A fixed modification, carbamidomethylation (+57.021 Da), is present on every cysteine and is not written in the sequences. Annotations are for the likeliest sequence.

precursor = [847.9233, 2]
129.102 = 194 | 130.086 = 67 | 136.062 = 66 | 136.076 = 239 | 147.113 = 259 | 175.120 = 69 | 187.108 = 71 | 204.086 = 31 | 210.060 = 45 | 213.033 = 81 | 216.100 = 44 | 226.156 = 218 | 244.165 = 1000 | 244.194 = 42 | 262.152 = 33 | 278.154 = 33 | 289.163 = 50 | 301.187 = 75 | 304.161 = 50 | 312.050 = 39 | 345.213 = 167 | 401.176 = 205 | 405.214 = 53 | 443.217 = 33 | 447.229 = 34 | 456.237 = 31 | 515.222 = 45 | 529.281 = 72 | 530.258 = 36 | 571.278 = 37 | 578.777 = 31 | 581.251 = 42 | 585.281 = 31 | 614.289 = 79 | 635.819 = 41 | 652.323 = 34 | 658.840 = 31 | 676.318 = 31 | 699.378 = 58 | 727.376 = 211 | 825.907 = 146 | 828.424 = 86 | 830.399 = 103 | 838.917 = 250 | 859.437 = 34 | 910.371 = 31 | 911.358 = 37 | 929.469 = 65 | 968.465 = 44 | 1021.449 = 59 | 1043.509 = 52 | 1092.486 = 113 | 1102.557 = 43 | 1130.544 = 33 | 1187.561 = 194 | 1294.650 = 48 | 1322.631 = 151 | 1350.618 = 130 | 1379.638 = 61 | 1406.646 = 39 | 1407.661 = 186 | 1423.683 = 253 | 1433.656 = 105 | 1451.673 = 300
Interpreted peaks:
* 129.102 = y1-H2O
* 130.086 = y1-NH3
* 136.076 = immonium Y
* 147.113 = y1
* 216.100 = internal TN
* 226.156 = y2-H2O
* 244.165 = y2
* 345.213 = y3
* 401.176 = b3
* 456.237 = b8-H2O^2
* 515.222 = b4
* 585.281 = b11-H2O^2
* 614.289 = b5
* 652.323 = y6
* 699.378 = a6
* 727.376 = b6
* 828.424 = b7
* 838.917 = p-H2O^2
* 929.469 = b8
* 968.465 = y9
* 1043.509 = b9
* 1130.544 = b10
* 1187.561 = b11
* 1294.650 = y12
* 1322.631 = a12
* 1350.618 = b12
* 1423.683 = a13
* 1433.656 = b13-H2O
* 1451.673 = b13
Sequences that fit:
#1 REDNVITTNSGYTPK [99%]
PTMs: none; Theoretical neutral mass: 1693.8271 Da; Explained intensity: 70%; Cleavages seen: 12 of 14; From protein: DOMON domain-containing protein Y73F4A.1 (Y73F4A.1, Q9XWC2); Location: 75-89; Species: Caenorhabditis elegans; Neutral mass: 1693.832 Da; Residues the ladder does not order: R1-D3

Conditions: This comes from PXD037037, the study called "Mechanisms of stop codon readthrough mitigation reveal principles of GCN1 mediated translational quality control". The study covers Caenorhabditis elegans and Homo sapiens. Proteolytic enzyme: trypsin. Acquisition: HCD on Q Exactive HF.